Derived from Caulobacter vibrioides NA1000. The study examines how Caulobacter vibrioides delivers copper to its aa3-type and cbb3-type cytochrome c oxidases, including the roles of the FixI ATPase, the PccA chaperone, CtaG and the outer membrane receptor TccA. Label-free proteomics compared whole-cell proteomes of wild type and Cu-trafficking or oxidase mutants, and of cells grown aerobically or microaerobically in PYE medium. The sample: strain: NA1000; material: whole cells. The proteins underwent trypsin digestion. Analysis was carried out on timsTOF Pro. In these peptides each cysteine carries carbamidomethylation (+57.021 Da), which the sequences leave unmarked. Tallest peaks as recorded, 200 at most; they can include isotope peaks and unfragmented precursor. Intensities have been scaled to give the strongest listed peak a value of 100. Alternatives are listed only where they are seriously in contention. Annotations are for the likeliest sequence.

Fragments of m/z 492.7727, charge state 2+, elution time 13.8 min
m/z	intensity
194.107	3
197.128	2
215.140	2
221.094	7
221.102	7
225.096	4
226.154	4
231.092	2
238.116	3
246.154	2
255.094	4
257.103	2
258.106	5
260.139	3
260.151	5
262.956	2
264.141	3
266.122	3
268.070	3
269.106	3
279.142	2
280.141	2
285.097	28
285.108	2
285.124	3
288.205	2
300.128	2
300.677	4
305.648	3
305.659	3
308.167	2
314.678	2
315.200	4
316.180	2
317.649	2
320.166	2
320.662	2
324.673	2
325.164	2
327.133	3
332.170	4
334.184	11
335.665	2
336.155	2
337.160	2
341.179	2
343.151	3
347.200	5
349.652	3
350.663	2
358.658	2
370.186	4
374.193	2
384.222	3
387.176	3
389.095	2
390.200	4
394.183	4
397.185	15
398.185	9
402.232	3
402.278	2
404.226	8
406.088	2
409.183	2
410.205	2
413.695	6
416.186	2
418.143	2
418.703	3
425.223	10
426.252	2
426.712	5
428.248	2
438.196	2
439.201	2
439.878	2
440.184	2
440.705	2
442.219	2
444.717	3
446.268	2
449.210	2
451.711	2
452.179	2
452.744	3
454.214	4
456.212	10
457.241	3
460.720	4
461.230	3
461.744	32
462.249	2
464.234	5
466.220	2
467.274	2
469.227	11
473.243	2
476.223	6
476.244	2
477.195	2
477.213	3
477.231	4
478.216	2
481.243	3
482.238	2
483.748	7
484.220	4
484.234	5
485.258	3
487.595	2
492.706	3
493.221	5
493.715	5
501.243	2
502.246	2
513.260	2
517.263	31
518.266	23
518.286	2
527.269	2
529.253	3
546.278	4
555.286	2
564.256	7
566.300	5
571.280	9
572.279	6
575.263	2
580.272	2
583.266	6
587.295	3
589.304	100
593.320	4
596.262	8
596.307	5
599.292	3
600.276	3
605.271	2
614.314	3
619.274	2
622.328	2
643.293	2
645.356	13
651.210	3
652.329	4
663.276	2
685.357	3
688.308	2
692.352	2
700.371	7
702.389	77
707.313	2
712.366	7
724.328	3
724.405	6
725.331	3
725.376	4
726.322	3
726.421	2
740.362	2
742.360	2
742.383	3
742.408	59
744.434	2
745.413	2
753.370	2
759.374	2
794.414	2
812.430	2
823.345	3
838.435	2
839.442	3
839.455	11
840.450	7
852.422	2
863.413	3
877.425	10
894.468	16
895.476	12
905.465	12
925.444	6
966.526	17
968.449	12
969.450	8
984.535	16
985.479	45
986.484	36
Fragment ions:
  315.200 y(3) +PAK
  402.232 y(4) +S
  517.263 y(5) +D
  645.356 y(6) +K
  742.408 y(7) +P
  428.248 y(8)²⁺ +L
  838.435 b(8)
  384.222 y(4)-H2O
  724.405 y(7)-H2O
  725.376 y(7)-NH3
  652.329 b(6)-H2O
  215.140 a(2)
  984.535 p
Top candidate: ELPKDSPAK (0.90)
Theoretical neutral mass: 983.5288 Da | Mass error: +2.1 ppm | Matched intensity: 13% | Bond coverage: 7 of 8 | Neutral mass: 983.531 Da | Order taken from the database: P7-A8